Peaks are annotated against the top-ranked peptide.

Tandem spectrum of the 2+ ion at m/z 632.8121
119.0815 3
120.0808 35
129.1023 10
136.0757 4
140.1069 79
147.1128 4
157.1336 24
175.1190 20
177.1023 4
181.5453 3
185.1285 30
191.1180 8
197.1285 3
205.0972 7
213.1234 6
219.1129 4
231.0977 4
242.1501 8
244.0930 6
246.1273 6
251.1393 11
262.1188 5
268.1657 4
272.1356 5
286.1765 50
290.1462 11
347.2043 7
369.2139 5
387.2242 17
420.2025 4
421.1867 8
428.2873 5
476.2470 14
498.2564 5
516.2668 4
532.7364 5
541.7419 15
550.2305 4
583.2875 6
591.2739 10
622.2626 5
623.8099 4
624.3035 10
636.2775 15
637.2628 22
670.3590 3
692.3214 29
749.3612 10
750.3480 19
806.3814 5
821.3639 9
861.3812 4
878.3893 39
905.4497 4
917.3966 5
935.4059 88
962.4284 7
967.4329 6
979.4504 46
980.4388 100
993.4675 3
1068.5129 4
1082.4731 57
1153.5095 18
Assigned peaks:
175.1190	y1+
420.2025	y3+
636.2775	y5+
749.3612	y6+
979.4504	y8+
286.1765	b2+
387.2242	b3+
516.2668	b4+
272.1356	y2-NH3+
861.3812	y7-NH3+
962.4284	y8-NH3+
268.1657	b2-H2O+
369.2139	b3-H2O+
498.2564	b4-H2O+
623.8099	prec-H2O++
624.3035	prec-NH3++
Suggested sequence: TK[Propionyl]TEISEMNR (0.90)
Chemical formula: C51H89N15O20S
Calculated mass: 1263.6129 Da
Precursor error: -2.6 ppm
Bonds covered: 6 of 9
Precursor neutral mass: 1263.610 Da
Order taken from the database: T1-K2, S6-E7, M8-N9

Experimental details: Organisms in this study: Escherichia coli and Homo sapiens. Sample details: strain: A549; material: cells; treatment: 4% formaldehyde fixation; dose: 1 mM labeling reagent; time: 30 min labeling; medium: Ham's F-12K with 10% FBS. Cleaved with trypsin. Instrument and fragmentation method: Orbitrap Eclipse, HCD.